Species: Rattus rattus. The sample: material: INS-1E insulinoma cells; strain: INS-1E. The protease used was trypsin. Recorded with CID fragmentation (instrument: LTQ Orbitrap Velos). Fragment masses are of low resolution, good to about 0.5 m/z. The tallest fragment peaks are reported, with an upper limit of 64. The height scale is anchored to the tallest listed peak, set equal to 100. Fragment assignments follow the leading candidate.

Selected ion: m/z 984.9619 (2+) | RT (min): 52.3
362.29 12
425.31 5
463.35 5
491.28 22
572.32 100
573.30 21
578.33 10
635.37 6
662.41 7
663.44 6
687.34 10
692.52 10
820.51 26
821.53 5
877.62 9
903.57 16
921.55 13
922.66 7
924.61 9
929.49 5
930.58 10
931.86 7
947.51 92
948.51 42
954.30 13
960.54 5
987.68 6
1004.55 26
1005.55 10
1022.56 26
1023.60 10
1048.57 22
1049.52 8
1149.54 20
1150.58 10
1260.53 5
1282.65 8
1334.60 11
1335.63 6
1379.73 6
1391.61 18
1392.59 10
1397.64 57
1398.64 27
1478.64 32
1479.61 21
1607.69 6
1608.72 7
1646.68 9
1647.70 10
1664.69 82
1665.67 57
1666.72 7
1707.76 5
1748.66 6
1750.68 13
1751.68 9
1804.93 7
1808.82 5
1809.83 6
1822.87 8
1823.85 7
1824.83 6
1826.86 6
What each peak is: 362.29 b1+ | 425.31 y3+ | 463.35 a2+ | 491.28 b2+ | 572.32 y4+ | 573.30 y4+ isotope | 578.33 b3+ | 635.37 b4+ | 687.34 y5+ | 692.52 b5+ | 820.51 b6+ | 821.53 b6+ isotope | 903.57 b7-H2O+ | 921.55 b7+ | 922.66 b7+ isotope | 929.49 y7-H2O+ | 947.51 y7+ | 948.51 y7+ isotope | 1004.55 b8-H2O+ | 1022.56 b8+ | 1023.60 b8+ isotope | 1048.57 y8+ | 1049.52 y8+ isotope | 1149.54 y9+ | 1150.58 y9+ isotope | 1260.53 y10-NH3+ | 1282.65 b10+ | 1334.60 y11+ | 1335.63 y11+ isotope | 1379.73 b11-H2O+ | 1391.61 y12+ | 1392.59 y12+ isotope | 1397.64 b11+ | 1398.64 b11+ isotope | 1478.64 y13+ | 1479.61 y13+ isotope | 1607.69 y14+ | 1608.72 y14+ isotope | 1707.76 b13+
Top hit: [+304.2054]-GESGGQTTPYDFYSR, probability 0.99
Molecular formula: C79[13C]7H125N22[15N]O30
Share of listed intensity explained: 70%
Bond coverage: 12 of 14
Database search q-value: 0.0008
Precursor neutral mass: 1967.909 Da